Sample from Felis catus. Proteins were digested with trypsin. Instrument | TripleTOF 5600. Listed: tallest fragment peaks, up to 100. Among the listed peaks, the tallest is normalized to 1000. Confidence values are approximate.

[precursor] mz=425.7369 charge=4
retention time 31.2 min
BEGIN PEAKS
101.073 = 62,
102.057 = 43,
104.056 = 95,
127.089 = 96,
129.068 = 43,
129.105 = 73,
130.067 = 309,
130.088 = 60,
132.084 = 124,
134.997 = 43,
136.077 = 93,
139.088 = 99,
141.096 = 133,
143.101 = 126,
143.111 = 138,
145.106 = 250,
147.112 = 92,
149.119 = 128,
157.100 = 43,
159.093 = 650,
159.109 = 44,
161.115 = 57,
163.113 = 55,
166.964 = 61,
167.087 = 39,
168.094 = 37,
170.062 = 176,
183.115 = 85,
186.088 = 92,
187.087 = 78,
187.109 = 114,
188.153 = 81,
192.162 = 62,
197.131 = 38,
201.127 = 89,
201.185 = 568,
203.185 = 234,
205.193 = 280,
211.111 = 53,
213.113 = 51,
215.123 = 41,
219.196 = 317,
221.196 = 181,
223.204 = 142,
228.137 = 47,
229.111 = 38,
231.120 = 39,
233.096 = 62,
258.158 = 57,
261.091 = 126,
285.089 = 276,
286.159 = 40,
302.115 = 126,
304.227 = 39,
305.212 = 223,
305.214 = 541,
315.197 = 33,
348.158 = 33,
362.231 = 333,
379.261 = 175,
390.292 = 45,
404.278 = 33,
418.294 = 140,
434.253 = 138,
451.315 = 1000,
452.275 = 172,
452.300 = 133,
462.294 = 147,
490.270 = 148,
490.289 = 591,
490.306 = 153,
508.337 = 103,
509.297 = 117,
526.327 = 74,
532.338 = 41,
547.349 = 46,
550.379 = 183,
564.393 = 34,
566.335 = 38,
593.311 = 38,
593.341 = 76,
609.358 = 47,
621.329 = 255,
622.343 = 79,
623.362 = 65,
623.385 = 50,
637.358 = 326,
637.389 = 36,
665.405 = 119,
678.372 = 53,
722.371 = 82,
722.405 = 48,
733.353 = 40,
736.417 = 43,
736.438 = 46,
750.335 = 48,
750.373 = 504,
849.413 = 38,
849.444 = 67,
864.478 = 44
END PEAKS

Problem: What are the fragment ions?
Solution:
- 451.32: y1
- 550.38: y2
- 665.41: y3
- 362.23: b1
- 490.29: b2
- 621.33: b3
- 750.37: b4
- 849.44: b5
- 733.35: b4-NH3
- 462.29: a2
- 593.34: a3
- 722.37: a4
- 159.09: immonium W
- 305.21: whole tag

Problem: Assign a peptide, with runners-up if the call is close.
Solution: (+304.21)-GQMEVWDVK(+304.21) (secure, 99%)

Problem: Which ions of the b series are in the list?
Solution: b1, b2, b3, b4 and b5.

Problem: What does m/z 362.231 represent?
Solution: mz=362.231; ion=b1; description=the first residue (G), charge 1+

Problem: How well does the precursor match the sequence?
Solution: theoretical_mz=425.7379; error=-2.3 ppm.